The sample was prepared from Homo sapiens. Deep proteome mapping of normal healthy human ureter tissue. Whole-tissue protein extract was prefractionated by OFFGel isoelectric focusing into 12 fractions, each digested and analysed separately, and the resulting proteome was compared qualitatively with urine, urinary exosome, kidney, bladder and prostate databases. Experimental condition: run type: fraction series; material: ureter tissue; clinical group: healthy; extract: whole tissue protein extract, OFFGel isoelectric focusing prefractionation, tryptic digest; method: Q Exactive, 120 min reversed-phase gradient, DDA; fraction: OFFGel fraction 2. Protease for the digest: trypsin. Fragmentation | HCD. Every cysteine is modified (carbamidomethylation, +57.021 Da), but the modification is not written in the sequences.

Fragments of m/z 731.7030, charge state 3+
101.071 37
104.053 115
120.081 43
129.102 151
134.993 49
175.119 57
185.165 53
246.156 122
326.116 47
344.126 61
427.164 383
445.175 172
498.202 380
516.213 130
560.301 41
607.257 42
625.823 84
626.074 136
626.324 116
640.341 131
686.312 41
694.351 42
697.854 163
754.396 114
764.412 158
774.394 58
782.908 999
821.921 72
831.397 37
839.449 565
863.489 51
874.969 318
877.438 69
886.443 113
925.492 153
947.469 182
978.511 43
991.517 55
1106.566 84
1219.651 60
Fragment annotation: 175.12 [y1 +R], 246.16 [y2 +A], 694.35 [y6], 640.34 [y11^2+], 697.85 [y12^2+ +D], 754.40 [y13^2+ +I], 782.91 [y14^2+ +G], 839.45 [y15^2+ +L], 874.97 [y16^2+ +A], 925.49 [y17^2+ +T], 344.13 [b3 +(-17.03)-QTM], 445.18 [b4 +T], 516.21 [b5 +A], 686.31 [b7 +LG], 774.39 [y14-17^2+], 326.12 [b3-18], 427.16 [b4-18], 498.20 [b5-18], 101.07 [Q immonium], 104.05 [M immonium], 120.08 [F immonium]
Assignment: (-17.03)-QTMTALGIDTARKEAFTEAR (confidence 0.99)
PTMs: cyclisation to pyroglutamate on the N-terminus | Chemical formula: C93H153N27O32S | Error: -1.1 ppm | Cleavages seen: 10 of 19 | From protein: Integrin alpha-1 (ITGA1, P56199) | Protein positions: 247-266 | Species: Homo sapiens | Order taken from the database: Q1-M3, T10-E14, A15-E18